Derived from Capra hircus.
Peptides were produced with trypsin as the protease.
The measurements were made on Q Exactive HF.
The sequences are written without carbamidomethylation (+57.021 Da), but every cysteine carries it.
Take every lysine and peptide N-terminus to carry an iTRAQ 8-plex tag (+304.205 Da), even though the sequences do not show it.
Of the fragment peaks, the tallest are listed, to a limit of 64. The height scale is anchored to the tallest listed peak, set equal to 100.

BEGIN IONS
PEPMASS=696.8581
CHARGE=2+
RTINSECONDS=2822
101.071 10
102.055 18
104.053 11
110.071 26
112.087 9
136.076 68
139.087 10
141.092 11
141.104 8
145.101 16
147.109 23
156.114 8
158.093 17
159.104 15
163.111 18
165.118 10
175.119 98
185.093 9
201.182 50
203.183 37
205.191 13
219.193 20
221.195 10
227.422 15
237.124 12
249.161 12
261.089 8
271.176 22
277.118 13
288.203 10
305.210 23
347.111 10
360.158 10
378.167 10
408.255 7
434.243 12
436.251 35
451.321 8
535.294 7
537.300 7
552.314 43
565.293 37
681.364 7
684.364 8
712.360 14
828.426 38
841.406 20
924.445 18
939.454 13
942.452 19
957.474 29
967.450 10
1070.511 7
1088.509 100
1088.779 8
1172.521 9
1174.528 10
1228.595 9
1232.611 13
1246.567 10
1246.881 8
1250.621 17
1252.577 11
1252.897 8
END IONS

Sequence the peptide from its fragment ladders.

Converting the precursor at m/z 696.8581 (2+) to neutral mass gives 1391.702 Da.

Take water plus a proton (19.018) as the start and read the y series from the C-terminus:
y1 175.119: +156.101 = R
y2 288.203: +113.084 = L/I
y4 552.314: +264.111 = tentatively T + Y, order unknown
y5 681.364: +129.050 = E
y6 828.426: +147.062 = F
y7 957.474: +129.048 = E
MH+ minus the last y ion: 435.23 = M with the terminal +304.21

Reading the b ions from the N-terminus, with a proton (1.007) as the start:
b1 436.251: +435.244 = M with the terminal +304.21
b2 565.293: +129.042 = E
b3 712.360: +147.067 = F
b4 841.406: +129.046 = E
b5 942.452: +101.046 = T
From the final b ion to the full peptide (MH+, water subtracted): 432.25 = a gap (residues unknown)

Across the two ladders, b 942.452 to the complement of y 288.203: 163.06 = Y

MEFETYLR matches; calculated mass 1391.706 Da. The ladders do not distinguish L from I.

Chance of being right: 0.99
Peaks accounted for: {"175.12": "y1", "288.20": "y2", "552.31": "y4", "681.36": "y5", "828.43": "y6", "957.47": "y7", "436.25": "b1", "565.29": "b2", "712.36": "b3", "841.41": "b4", "942.45": "b5", "158.09": "y1-NH3", "271.18": "y2-NH3", "434.24": "y3-NH3", "535.29": "y4-NH3", "939.45": "y7-H2O", "924.45": "b5-H2O", "408.26": "a1", "537.30": "a2", "684.36": "a3", "277.12": "int EF", "360.16": "int FET-H2O", "378.17": "int FET", "102.06": "imm. E", "104.05": "imm. M", "112.09": "imm. R-NH3", "136.08": "imm. Y", "305.21": "tag ion"}